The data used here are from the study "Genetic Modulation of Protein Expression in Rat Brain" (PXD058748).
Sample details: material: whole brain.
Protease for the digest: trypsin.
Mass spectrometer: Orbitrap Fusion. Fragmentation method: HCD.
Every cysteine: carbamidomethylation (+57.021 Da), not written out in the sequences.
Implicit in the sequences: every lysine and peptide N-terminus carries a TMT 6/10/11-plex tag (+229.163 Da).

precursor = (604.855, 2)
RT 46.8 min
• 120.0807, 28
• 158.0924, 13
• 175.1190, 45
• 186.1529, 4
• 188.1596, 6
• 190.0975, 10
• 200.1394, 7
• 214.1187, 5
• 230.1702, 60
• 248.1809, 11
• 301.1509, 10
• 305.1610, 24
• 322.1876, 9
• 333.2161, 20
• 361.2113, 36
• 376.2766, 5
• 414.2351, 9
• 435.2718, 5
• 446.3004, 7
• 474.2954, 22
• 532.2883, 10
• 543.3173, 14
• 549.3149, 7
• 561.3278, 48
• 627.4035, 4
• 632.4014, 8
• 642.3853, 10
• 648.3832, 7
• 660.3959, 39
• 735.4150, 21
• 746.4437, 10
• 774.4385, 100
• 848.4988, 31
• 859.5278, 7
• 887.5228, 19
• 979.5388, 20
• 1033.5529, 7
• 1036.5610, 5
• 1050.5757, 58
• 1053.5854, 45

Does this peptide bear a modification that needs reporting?
No modifications to list.

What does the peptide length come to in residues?
Length: 8 residues.

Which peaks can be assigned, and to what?
120.0807 immonium F, 158.0924 y1-17, 175.1190 y1, 214.1187 VN internal, 230.1702 intact tag, 301.1509 SVN internal, 305.1610 y2-17, 322.1876 y2, 333.2161 a1, 361.2113 b1, 414.2351 ISVN internal, 435.2718 y3, 446.3004 a2, 474.2954 b2, 532.2883 y4-17, 543.3173 b3-18, 549.3149 y4, 561.3278 b3, 632.4014 a4, 642.3853 b4-18, 648.3832 y5, 660.3959 b4, 735.4150 y6, 746.4437 a5, 774.4385 b5, 848.4988 y7, 859.5278 a6, 887.5228 b6

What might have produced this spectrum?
{"MISVNIFR": 0.99}

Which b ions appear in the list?
b1, b2, b3, b4, b5 and b6.

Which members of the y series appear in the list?
y1, y2, y3, y4, y5, y6 and y7.

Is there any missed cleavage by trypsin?
Missed sites: 0.

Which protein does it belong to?
Serine/threonine-protein phosphatase 2A 56 kDa regulatory subunit beta isoform (Ppp2r5b, Q80W83), residues 132 to 139.